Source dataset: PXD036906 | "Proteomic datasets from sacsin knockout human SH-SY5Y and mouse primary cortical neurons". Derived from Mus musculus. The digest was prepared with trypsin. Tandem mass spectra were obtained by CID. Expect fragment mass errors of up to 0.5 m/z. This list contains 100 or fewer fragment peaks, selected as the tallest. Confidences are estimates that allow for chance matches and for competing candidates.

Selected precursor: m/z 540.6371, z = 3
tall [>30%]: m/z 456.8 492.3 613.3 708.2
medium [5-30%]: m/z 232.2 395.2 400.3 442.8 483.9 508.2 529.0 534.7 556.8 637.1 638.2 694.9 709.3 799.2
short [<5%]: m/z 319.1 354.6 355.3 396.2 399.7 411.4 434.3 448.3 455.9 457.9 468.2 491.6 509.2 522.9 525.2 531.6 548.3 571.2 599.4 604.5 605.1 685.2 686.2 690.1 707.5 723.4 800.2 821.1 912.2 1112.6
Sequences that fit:
1) [TMT6plex]-ELVNNLAEIYGR, probability 99%
Theoretical neutral mass: 1618.8882 Da; Intensity explained: 88%; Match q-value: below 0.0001; Organism: Mus musculus; Residues the ladder does not order: E1-V3, G11-R12
Identified fragments: 456.8 is b6 2+; 492.3 is b7 2+; 708.2 is y6; 613.3 is b9 2+; 637.1 is y5; 556.8 is b8 2+; 395.2 is y3; 694.9 is b10 2+; 508.2 is y4; 799.2 is b5; 400.3 is b5 2+; 534.7 is parent-H2O 3+; 709.3 is y6 13C; 232.2 is y2; 638.2 is y5 13C; 354.6 is y6 2+; 912.2 is b6; 509.2 is y4 13C; 800.2 is b5 13C; 525.2 is y9 2+; 571.2 is b3; 396.2 is y3 13C; 604.5 is b9-H2O 2+